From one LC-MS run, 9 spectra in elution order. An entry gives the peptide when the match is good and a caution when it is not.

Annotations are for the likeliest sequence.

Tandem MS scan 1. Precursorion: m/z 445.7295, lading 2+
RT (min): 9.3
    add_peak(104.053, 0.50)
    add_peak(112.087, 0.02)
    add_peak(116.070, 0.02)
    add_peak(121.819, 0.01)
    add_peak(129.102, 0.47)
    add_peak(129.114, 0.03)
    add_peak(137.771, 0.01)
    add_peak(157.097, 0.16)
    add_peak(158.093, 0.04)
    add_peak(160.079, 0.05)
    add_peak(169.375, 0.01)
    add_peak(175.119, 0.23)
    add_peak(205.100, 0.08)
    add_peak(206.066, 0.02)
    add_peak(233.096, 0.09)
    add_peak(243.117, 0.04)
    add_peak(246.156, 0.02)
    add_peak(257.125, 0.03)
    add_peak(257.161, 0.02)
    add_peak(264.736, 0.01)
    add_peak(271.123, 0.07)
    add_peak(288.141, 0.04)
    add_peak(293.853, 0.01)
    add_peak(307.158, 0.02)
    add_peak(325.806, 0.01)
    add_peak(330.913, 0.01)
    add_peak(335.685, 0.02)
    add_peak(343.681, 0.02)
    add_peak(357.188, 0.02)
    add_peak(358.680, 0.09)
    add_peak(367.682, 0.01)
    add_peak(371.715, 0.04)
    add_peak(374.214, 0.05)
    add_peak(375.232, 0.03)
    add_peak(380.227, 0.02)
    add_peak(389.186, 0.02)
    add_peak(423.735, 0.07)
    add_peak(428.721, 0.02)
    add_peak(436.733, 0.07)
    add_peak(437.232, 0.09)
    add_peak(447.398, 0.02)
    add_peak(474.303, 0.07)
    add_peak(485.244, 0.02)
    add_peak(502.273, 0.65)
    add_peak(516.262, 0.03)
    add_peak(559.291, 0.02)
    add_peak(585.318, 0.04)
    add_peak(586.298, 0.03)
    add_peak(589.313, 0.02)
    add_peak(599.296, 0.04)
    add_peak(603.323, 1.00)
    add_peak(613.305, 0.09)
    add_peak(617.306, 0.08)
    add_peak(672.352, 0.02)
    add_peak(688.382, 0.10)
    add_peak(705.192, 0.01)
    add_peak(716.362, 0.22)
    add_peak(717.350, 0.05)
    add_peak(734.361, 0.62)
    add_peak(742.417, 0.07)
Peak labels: y1 175.119 | y2 246.156 | y3 374.214 | y5 502.273 | y6 603.323 | y7 734.361 | y7++ 367.682 | b2 157.097 | b3 288.141 | b4 389.186 | y1-NH3 158.093 | y3-NH3 357.188 | y5-NH3 485.244 | y6-NH3 586.298 | y7-H2O++ 358.680 | a2 129.102 | MT-CO internal 205.100 | MT internal 233.096 | GAQ internal 257.125 | imm. M 104.053 | imm. R-NH3 112.087 | imm. R 129.114
Leading candidate: GVMTGAQAR - very strong, 99%
Theoretical neutral mass: 889.4440 Da | Error: +0.5 ppm | Share of listed intensity explained: 73% | Source protein: Small ribosomal subunit protein uS8 (rpsH, B2UQM4) | Species: Akkermansia muciniphila | Stretches of unproven order: G1-V2, G5-A6
Probably mixed in: MREVTVR [z=2] - y3 375.232 | y4 474.303 | b4 516.262 | b5 617.306

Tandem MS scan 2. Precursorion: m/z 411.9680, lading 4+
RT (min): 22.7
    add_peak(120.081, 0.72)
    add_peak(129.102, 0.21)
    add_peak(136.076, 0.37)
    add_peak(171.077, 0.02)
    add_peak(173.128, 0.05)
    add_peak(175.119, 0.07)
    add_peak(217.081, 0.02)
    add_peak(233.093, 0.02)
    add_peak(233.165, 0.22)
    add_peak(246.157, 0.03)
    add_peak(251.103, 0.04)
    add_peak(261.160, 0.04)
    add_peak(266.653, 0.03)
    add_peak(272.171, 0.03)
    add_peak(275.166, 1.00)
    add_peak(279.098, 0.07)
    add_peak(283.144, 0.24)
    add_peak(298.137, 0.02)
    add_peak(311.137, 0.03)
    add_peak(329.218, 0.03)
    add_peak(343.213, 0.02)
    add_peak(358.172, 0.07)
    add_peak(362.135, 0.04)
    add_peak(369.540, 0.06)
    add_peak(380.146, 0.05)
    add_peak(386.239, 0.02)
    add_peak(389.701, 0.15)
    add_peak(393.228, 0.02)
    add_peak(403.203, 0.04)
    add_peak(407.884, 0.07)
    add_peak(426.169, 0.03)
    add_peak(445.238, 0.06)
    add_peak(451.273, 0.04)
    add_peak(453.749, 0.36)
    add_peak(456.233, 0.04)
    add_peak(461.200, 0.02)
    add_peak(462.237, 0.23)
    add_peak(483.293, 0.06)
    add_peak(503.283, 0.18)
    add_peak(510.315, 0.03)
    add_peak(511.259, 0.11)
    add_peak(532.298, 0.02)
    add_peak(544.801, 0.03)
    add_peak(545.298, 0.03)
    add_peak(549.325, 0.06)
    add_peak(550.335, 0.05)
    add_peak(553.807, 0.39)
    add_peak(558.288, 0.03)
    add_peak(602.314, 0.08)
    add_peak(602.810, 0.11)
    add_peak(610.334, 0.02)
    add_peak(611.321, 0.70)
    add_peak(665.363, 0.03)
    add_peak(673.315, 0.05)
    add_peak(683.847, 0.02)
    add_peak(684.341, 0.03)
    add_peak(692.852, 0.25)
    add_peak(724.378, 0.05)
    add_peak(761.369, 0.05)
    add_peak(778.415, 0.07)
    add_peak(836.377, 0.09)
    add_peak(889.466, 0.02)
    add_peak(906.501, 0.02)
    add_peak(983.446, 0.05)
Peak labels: y1 175.119 | y2 246.157 | y4 549.325 | y4++ 275.166 | y7++ 389.701 | y8++ 453.749 | y9++ 503.283 | y10++ 553.807 | y10+++ 369.540 | y11++ 611.321 | y11+++ 407.884 | y12++ 692.852 | y12+++ 462.237 | y13+++ 511.259 | b2 261.160 | y4-NH3 532.298 | y4-NH3++ 266.653 | y7-NH3 761.369 | y8-NH3 889.466 | y8-NH3++ 445.238 | y10-H2O++ 544.801 | y10-NH3++ 545.298 | y11-H2O++ 602.314 | y11-NH3++ 602.810 | y12-H2O++ 683.847 | y12-NH3++ 684.341 | a2 233.165 | DT internal 217.081 | YD-CO internal 251.103 | YD internal 279.098 | FY-CO internal 283.144 | FY internal 311.137 | TVK internal 329.218 | KGGD internal 358.172 | YDT-H2O internal 362.135 | YDT internal 380.146 | TVKG internal 386.239 | FYD internal 426.169 | imm. F 120.081 | imm. Y 136.076
Leading candidate: LFYDTVKGGDFRAR - very strong, 99%
Theoretical neutral mass: 1643.8420 Da | Error: +0.5 ppm | Share of listed intensity explained: 85% | Source protein: succinate dehydrogenase (Amuc_0985, B2UQS9) | Species: Akkermansia muciniphila | Stretches of unproven order: G8-D10, F11-R12

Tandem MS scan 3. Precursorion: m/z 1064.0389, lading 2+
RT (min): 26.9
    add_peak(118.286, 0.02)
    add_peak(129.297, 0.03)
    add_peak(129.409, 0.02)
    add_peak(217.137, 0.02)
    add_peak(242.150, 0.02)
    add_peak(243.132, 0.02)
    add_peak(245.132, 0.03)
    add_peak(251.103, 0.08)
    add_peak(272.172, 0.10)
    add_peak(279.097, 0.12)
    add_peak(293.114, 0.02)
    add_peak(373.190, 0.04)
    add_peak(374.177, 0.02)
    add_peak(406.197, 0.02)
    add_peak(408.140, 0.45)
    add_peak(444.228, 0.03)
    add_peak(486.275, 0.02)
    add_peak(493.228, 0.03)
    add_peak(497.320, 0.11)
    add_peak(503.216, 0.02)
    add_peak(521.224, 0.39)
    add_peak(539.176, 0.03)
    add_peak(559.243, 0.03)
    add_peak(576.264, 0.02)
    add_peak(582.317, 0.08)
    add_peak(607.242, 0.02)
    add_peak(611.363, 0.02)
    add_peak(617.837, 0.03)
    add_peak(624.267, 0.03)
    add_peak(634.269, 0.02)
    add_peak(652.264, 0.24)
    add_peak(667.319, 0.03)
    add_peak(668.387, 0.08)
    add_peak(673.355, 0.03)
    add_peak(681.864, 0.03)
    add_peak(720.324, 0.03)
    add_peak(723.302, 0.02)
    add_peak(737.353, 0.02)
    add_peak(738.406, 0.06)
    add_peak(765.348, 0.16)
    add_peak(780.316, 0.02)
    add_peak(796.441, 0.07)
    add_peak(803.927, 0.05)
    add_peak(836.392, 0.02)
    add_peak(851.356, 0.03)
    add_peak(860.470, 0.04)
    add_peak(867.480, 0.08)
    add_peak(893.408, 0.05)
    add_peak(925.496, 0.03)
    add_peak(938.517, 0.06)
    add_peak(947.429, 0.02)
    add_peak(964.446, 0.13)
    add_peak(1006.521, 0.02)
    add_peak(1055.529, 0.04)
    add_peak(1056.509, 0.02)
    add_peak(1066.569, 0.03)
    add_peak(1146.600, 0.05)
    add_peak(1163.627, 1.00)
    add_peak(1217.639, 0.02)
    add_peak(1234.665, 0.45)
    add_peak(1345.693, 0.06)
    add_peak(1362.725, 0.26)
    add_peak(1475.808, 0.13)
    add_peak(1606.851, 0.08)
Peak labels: y2 272.172 | y4 497.320 | y5 611.363 | y6 668.387 | y7 796.441 | y8 867.480 | y9 938.517 | y10 1066.569 | y11 1163.627 | y11++ 582.317 | y12 1234.665 | y12++ 617.837 | y13 1362.725 | y13++ 681.864 | y14 1475.808 | y14++ 738.406 | y15 1606.851 | y15++ 803.927 | y16++ 860.470 | y18++ 1006.521 | b2 279.097 | b3 408.140 | b4 521.224 | b5 652.264 | b6 765.348 | b7 893.408 | b8 964.446 | y11-NH3 1146.600 | y12-NH3 1217.639 | y13-NH3 1345.693 | y13-NH3++ 673.355 | b4-H2O 503.216 | a2 251.103 | a4 493.228 | a5 624.267 | a6 737.353 | prec-NH3++ 1055.529 | IM-CO internal 217.137 | LQ internal 242.150 | EI internal 243.132 | IM internal 245.132 | YE internal 293.114 | MLQ internal 373.190 | EIM internal 374.177 | YEI internal 406.197 | MLQA internal 444.228 | IMLQ internal 486.275
Leading candidate: DYEIMLQAPQAAQGNPKPR - very strong, 99%
Theoretical neutral mass: 2126.0579 Da | Error: +2.5 ppm | Share of listed intensity explained: 93% | Source protein: Beta-hexosaminidase Amuc_2136 (Amuc_2136, B2UPR7) | Species: Akkermansia muciniphila | Stretches of unproven order: P16-K17, P18-R19

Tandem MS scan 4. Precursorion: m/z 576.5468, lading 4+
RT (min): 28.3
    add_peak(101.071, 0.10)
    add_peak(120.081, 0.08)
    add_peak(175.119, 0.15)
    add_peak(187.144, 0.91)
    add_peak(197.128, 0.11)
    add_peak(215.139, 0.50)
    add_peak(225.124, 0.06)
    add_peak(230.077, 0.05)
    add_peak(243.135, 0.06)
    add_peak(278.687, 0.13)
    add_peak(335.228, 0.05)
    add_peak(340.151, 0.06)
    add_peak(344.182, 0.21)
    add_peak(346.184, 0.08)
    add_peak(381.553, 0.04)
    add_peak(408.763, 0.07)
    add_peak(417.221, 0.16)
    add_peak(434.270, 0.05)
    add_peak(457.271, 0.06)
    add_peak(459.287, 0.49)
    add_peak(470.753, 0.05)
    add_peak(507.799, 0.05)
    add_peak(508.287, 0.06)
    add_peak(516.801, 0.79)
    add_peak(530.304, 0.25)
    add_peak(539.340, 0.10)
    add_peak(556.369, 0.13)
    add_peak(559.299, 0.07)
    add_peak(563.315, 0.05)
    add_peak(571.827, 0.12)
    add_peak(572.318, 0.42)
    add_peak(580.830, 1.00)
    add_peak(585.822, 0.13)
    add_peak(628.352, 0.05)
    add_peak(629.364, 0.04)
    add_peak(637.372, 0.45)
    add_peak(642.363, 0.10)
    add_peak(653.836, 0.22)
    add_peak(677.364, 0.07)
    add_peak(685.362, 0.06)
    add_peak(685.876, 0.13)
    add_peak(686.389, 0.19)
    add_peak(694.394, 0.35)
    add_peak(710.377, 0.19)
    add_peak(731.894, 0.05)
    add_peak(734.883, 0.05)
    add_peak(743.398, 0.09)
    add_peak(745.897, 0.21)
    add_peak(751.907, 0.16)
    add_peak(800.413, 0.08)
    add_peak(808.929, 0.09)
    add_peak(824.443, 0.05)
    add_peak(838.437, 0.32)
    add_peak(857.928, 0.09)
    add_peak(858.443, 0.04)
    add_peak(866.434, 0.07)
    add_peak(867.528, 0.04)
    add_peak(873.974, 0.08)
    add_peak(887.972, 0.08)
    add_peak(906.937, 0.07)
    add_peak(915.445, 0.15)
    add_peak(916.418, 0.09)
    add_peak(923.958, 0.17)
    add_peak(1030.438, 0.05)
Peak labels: y1 175.119 | y4 556.369 | y4++ 278.687 | y5++ 335.228 | y6++ 408.763 | y7++ 459.287 | y8++ 516.801 | y9++ 580.830 | y10++ 637.372 | y11++ 694.394 | y12++ 751.907 | y13++ 808.929 | y14++ 866.434 | y15++ 923.958 | b2 215.139 | b3 344.182 | b9 1030.438 | y4-NH3 539.340 | y8-H2O++ 507.799 | y8-NH3++ 508.287 | y9-H2O++ 571.827 | y9-NH3++ 572.318 | y11-NH3++ 685.876 | y12-NH3++ 743.398 | y13-NH3++ 800.413 | y14-NH3++ 857.928 | y15-NH3++ 915.445 | b2-H2O 197.128 | a2 187.144 | LE-H2O internal 225.124 | DN internal 230.077 | LE internal 243.135 | imm. Q 101.071 | imm. F 120.081
Leading candidate: TLELDDNDNLQDTFIPKRR - very strong, 99%
Theoretical neutral mass: 2302.1553 Da | Error: +1.2 ppm | Share of listed intensity explained: 72% | Source protein: Prepilin-type N-terminal cleavage/methylation domain-containing protein (Amuc_0394, B2UNC1) | Species: Akkermansia muciniphila | Stretches of unproven order: T1-L2, P16-R18
Probably mixed in: FARPHRPSVEELAQGVLAGNR [z=4] - y3 346.184 | y4 417.221 | y5 530.304 | y7 686.389

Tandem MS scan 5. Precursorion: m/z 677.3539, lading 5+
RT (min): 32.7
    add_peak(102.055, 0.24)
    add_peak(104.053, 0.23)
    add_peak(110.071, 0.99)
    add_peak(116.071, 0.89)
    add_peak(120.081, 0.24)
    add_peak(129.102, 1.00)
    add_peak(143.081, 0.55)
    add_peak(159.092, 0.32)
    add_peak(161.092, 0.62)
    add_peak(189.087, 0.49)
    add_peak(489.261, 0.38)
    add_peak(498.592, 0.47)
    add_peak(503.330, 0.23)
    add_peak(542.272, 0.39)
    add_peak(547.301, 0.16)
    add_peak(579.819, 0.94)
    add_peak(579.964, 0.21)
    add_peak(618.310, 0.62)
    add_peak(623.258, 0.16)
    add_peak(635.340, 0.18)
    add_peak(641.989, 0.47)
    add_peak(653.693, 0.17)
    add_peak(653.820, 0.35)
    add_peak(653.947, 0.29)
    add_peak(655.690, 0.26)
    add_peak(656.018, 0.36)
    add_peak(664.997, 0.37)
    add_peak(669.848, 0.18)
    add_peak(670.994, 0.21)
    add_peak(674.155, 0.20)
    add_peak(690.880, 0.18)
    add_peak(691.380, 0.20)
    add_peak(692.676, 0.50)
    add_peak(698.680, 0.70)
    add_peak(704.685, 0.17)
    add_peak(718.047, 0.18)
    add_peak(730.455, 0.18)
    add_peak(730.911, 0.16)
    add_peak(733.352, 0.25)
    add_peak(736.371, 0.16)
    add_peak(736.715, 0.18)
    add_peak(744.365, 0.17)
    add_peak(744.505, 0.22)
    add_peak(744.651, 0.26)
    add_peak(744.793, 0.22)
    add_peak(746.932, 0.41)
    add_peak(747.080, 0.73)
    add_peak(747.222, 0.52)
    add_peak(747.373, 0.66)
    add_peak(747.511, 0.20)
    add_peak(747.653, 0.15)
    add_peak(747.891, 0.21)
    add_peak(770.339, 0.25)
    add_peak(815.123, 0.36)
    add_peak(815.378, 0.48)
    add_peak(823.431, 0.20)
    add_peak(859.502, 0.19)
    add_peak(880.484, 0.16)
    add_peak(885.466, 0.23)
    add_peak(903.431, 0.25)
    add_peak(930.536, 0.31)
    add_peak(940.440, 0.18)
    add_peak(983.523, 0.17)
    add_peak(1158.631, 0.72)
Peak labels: y4 503.330 | y6 730.455 | y7 859.502 | y8 930.536 | y10 1158.631 | y10++ 579.819 | y15++ 823.431 | b11++ 635.340 | b13+++ 498.592 | b14+++ 542.272 | b15+++ 579.964 | b16+++ 618.310 | b17+++ 641.989 | b18+++ 670.994 | b19+++ 704.685 | b2-NH3++ 120.081 | b12-H2O++ 669.848 | imm. E 102.055 | imm. M 104.053 | imm. H 110.071
Leading candidate: RVERGEAPLFNSHMLDASTLPMAENLKLSR - strong, 90%
Theoretical neutral mass: 3381.7286 Da | Error: +1.3 ppm | Share of listed intensity explained: 33% | Source protein: Fructose-bisphosphate aldolase (Amuc_0721, B2UQ23) | Species: Akkermansia muciniphila | Stretches of unproven order: R1-N11, S12-H13, P21-M22, N25-L26, K27-R30

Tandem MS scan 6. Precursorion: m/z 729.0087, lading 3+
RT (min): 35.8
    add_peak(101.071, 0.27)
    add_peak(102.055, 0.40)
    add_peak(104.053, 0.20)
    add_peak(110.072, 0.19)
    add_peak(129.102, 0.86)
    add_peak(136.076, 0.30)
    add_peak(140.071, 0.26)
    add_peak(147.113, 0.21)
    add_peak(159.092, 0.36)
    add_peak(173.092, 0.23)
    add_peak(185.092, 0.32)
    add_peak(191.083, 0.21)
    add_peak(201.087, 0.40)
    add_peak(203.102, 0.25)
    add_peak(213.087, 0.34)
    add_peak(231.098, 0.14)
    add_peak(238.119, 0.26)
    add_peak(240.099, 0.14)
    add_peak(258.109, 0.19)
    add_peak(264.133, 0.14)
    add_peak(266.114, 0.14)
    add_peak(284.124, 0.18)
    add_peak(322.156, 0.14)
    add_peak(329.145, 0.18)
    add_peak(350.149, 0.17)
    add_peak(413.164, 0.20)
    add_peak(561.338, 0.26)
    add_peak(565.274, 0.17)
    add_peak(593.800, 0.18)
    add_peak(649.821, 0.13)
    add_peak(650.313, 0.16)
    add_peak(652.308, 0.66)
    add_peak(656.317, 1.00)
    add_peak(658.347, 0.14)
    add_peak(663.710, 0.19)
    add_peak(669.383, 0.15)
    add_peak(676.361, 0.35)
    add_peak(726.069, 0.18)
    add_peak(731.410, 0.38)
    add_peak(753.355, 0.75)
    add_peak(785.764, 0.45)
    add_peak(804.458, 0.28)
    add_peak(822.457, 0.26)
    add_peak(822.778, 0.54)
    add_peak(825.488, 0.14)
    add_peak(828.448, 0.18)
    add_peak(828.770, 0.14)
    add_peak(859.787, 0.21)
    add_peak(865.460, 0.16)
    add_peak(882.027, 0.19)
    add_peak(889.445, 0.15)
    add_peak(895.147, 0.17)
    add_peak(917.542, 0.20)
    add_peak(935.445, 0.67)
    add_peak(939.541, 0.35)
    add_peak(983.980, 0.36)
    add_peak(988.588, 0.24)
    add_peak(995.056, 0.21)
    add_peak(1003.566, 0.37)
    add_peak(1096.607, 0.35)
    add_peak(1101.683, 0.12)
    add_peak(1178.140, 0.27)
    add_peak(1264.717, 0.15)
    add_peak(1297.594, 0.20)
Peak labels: y5 565.274 | y6 652.308 | y7 753.355 | y12 1297.594 | y17++ 935.445 | y18++ 983.980 | y18+++ 656.317 | a2 191.083 | imm. E 102.055 | imm. M 104.053
Leading candidate: MSPPAFEKGMENLTSCVTSR - strong, 90%
Theoretical neutral mass: 2184.0013 Da | Error: +1.3 ppm | Share of listed intensity explained: 26% | Source protein: Tetratricopeptide TPR_2 repeat protein (Amuc_0544, B2UP12) | Species: Akkermansia muciniphila | Stretches of unproven order: M1-S2, P4-K8, G9-L13, C16-R20

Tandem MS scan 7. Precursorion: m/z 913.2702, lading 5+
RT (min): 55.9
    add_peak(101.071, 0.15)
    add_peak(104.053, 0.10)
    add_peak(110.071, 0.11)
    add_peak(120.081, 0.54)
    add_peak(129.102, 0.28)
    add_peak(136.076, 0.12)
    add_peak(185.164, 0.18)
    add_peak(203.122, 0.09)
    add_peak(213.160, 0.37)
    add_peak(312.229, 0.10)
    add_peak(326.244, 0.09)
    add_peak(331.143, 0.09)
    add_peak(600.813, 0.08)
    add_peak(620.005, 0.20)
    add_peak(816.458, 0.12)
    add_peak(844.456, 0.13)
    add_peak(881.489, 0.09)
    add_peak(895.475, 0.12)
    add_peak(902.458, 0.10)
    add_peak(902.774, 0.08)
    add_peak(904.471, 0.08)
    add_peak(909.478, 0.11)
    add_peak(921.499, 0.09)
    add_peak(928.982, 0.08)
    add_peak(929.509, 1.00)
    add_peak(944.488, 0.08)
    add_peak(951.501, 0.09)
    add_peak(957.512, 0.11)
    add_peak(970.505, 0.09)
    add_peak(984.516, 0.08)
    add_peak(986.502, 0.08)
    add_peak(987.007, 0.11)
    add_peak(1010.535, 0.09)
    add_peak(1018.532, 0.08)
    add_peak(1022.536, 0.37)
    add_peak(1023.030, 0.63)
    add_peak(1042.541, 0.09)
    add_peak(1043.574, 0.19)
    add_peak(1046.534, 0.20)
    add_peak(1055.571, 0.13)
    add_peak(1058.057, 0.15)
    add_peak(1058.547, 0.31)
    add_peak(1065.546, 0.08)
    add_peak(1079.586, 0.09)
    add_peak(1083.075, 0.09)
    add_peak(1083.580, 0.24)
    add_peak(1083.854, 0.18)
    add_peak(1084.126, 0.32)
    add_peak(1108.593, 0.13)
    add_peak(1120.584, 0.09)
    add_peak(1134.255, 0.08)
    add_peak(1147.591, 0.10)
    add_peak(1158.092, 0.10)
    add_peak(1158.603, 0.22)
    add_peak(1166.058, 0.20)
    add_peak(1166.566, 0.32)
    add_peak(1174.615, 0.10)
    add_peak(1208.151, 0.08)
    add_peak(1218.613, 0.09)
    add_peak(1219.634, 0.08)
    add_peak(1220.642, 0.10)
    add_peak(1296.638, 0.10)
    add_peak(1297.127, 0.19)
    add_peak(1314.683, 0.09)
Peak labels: y14++ 816.458 | y16++ 929.509 | y16+++ 620.005 | y28+++ 1083.580 | b3 331.143 | b17++ 928.982 | b18++ 986.502 | b21++ 1166.058 | b23++ 1296.638 | b24+++ 902.458 | y1-H2O 129.102 | imm. Q 101.071 | imm. M 104.053 | imm. F 120.081 | imm. Y 136.076 | b18++ isotope 987.007 | b21++ isotope 1166.566
Leading candidate: AMQIDEAKADQITEKLADMLDFNLPEAVVEREVYGILQQK - weak, 60%

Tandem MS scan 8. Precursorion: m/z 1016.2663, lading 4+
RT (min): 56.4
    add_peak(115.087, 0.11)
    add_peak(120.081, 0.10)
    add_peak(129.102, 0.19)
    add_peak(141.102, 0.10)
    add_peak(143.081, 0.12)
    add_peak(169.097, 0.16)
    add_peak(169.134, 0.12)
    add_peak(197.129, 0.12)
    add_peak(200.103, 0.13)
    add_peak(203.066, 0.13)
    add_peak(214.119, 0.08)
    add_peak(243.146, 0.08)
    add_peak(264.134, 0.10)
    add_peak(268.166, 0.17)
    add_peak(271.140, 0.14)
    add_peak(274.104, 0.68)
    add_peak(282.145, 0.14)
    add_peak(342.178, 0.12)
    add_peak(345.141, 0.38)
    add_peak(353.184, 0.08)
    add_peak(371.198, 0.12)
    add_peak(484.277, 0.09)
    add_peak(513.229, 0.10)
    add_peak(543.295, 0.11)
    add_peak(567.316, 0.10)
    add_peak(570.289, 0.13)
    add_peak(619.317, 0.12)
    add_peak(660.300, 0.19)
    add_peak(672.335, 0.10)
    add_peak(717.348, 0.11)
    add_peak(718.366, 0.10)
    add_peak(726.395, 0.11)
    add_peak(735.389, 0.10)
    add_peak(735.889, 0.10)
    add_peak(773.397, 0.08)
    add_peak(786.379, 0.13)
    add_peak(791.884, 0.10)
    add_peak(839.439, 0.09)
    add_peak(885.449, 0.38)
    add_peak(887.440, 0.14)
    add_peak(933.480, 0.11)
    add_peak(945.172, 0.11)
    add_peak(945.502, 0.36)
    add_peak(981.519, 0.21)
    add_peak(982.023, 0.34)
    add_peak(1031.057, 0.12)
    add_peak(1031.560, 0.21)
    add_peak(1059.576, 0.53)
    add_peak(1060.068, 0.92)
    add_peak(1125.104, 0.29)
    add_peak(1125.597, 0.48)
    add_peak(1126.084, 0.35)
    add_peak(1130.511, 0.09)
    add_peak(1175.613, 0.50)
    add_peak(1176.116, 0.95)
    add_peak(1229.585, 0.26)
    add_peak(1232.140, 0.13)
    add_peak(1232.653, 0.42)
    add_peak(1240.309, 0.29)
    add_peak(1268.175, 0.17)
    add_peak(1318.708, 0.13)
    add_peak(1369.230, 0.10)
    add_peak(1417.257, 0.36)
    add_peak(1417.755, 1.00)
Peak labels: y12 1417.755 | y18++ 981.519 | y19++ 1031.057 | y20++ 1059.576 | y21++ 1125.104 | y22++ 1175.613 | y23++ 1232.140 | y27++ 1417.257 | y27+++ 945.172 | b2 203.066 | b3 274.104 | b4 345.141 | b6 513.229 | b7 660.300 | b10 887.440 | b12 1130.511 | b13 1229.585 | y1-H2O 129.102 | y8-NH3 945.502 | y13-H2O++ 735.889 | AA-CO internal 115.087 | AP-CO internal 141.102 | AA internal 143.081 | AP internal 169.097 | VP-CO internal 169.134 | VP internal 197.129 | NV internal 214.119 | PTTAI internal 484.277 | PAFGGI internal 543.295 | imm. F 120.081 | y18++ isotope 982.023 | y19++ isotope 1031.560 | y21++ isotope 1125.597 | y22++ isotope 1176.116
Leading candidate: SDAAPAFGGIENVPTTAITMGVATIMGAREVALMAWGEKK - strong, 90%
Theoretical neutral mass: 4061.0424 Da | Error: -1.6 ppm | Share of listed intensity explained: 63% | Source protein: Glucosamine-6-phosphate deaminase (nagB, B2UN29) | Species: Akkermansia muciniphila | Stretches of unproven order: S1-D2, P5-A6, G8-I10, E11-N12, P14-A17, A23-A28, R29-K40

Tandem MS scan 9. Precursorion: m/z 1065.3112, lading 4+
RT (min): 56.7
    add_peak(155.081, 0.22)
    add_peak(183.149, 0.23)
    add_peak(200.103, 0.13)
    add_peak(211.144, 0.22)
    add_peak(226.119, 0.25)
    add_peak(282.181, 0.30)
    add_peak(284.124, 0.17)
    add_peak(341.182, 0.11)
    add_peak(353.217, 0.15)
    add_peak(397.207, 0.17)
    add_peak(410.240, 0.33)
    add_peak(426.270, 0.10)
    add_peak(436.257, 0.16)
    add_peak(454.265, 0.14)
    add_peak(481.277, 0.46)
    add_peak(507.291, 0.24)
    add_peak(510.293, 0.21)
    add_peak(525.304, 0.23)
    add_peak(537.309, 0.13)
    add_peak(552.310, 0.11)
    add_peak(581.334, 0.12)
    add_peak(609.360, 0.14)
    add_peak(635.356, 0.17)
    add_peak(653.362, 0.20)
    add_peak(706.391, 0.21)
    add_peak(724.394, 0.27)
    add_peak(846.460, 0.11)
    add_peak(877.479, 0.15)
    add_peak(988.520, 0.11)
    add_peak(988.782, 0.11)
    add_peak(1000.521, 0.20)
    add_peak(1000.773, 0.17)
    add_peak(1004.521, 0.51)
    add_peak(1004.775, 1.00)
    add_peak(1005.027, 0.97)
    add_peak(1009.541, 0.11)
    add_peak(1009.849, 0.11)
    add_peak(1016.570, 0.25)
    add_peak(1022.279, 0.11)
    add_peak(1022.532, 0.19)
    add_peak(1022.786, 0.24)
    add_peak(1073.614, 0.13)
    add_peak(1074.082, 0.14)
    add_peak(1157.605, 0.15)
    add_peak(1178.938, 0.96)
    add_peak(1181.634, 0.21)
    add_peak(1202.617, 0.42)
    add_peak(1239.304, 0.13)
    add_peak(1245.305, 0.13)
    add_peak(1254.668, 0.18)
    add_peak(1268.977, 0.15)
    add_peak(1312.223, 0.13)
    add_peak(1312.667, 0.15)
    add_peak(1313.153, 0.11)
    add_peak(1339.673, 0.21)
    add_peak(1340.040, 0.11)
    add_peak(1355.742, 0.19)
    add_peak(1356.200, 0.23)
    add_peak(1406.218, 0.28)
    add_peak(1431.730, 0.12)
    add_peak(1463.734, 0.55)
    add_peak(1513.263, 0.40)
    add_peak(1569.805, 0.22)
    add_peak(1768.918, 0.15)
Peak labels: y9 1073.614 | y9++ 537.309 | y16+++ 635.356 | y17++ 1016.570 | y18++ 1074.082 | y21++ 1254.668 | y24++ 1406.218 | y25++ 1463.734 | y26++ 1513.263 | y27++ 1569.805 | y31+++ 1178.938 | y32+++ 1202.617 | y33+++ 1245.305 | y34+++ 1268.977 | y36++++ 1004.521 | y37++++ 1022.279 | b4 341.182 | b5 454.265 | b6 525.304 | b7 653.362 | b8 724.394 | y25-CH4SO++ 1431.730 | b2-H2O 155.081 | b3-H2O 226.119 | b5-H2O 436.257 | b6-H2O 507.291 | b8-H2O 706.391 | a5 426.270 | PL-CO internal 183.149 | AQ internal 200.103 | PL internal 211.144 | APL internal 282.181 | APD internal 284.124 | APLA internal 353.217 | PDAL internal 397.207 | PLAQ internal 410.240 | PLAQA internal 481.277 | PDALL internal 510.293 | PDALLV internal 609.360 | y36++++ isotope 1004.775 | y36++++ 2nd isotope 1005.027 | y37++++ isotope 1022.532 | y37++++ 2nd isotope 1022.786
Leading candidate: ATAPLAQAPDALLVDTSDM[Oxidation]TIDQVVRFITDNIQQKLSSR - strong, 90%
Theoretical neutral mass: 4257.1951 Da | Error: +4.8 ppm | Share of listed intensity explained: 79% | Source protein: Cytidylate kinase (cmk, B2UPF4) | Species: Akkermansia muciniphila | Stretches of unproven order: A1-T2, P9-L12, T16-D18, M19-I21, V24-D30, N31-R39

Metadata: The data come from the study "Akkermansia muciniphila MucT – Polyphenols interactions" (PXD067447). The sample material stems from Akkermansia muciniphila ATCC BAA-835. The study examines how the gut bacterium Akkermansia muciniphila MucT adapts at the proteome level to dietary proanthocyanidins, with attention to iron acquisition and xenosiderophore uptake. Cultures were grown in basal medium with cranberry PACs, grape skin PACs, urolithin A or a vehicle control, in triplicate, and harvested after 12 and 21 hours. Sample conditions: strain: MucT (ATCC BAA-835); material: cells; medium: basal medium; treatment: vehicle control; time: 21 h. Cleaved with trypsin. Spectra from Orbitrap Exploris 480, fragmentation method HCD.